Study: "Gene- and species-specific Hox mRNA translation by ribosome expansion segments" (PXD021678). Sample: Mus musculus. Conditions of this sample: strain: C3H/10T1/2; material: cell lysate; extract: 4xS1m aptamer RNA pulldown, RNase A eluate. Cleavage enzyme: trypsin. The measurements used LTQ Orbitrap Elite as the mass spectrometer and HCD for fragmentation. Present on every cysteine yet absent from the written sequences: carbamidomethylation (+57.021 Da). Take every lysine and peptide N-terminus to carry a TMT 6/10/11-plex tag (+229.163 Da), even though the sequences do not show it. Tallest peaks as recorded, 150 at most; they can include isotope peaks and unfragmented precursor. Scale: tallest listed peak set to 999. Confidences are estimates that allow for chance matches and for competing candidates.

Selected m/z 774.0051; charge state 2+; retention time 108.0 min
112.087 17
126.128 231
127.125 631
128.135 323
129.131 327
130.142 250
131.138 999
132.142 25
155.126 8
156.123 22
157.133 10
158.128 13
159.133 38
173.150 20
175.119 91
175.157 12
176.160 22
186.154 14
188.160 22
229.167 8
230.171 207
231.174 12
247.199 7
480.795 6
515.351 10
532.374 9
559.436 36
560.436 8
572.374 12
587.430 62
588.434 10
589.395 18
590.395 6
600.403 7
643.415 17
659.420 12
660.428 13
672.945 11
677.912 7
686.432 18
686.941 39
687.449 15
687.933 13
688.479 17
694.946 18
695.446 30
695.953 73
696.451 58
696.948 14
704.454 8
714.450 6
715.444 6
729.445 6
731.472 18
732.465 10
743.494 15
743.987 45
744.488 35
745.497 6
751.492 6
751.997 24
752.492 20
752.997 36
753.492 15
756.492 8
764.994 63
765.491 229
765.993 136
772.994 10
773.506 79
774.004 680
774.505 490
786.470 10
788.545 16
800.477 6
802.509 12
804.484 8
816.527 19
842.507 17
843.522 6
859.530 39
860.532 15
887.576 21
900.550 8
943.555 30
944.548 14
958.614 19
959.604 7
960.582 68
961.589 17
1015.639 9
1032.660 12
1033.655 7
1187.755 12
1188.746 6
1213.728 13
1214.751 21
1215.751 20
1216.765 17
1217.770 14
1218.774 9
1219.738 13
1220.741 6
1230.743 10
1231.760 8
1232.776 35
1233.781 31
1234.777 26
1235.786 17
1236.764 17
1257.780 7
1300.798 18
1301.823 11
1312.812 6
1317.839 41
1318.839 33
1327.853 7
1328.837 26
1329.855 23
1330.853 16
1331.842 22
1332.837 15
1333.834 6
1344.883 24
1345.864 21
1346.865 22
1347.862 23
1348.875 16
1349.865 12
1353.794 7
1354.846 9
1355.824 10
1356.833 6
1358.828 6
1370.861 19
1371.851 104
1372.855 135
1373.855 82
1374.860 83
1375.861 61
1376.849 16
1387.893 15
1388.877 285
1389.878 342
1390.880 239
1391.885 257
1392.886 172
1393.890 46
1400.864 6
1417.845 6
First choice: KTGAAAGKR
Match probability: 99%
Calculated mass: 1545.9923 Da
Matched intensity: 61%
Backbone bonds with an ion: 8 of 8
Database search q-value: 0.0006
Taxon: Mus musculus
Observed mass: 1545.996 Da
Order not fixed by the main ion series: none
Explained peaks: imm. R-NH3 = 112.087; tag reporter = 126.128; tag reporter = 127.125; tag reporter = 128.135; tag reporter = 129.131; tag reporter = 130.142; tag reporter = 131.138; tag reporter 13C = 132.142; y1 = 175.119; intact tag = 230.171; intact tag 13C = 231.174; y8^2 = 480.795; y2-NH3 = 515.351; y2 = 532.374; a1 = 559.436; a1 13C = 560.436; y3-NH3 = 572.374; b1 = 587.430; b1 13C = 588.434; y3 = 589.395; y3 13C = 590.395; y4-NH3 = 643.415; y4 = 660.428; b8^2 = 686.941; b8^2 13C = 687.449; b2 = 688.479; y5-NH3 = 714.450; y5 = 731.472; p-H2O^2 = 764.994; p-NH3^2 = 765.491; p-NH3^2 13C = 765.993; p^2 = 774.004; p^2 13C = 774.505; a4 = 788.545; y6 = 802.509; b4 = 816.527; y7-NH3 = 842.507; y7 = 859.530; y7 13C = 860.532; b5 = 887.576; y8-NH3 = 943.555; b6 = 958.614; y8 = 960.582; y8 13C = 961.589; b7 = 1015.639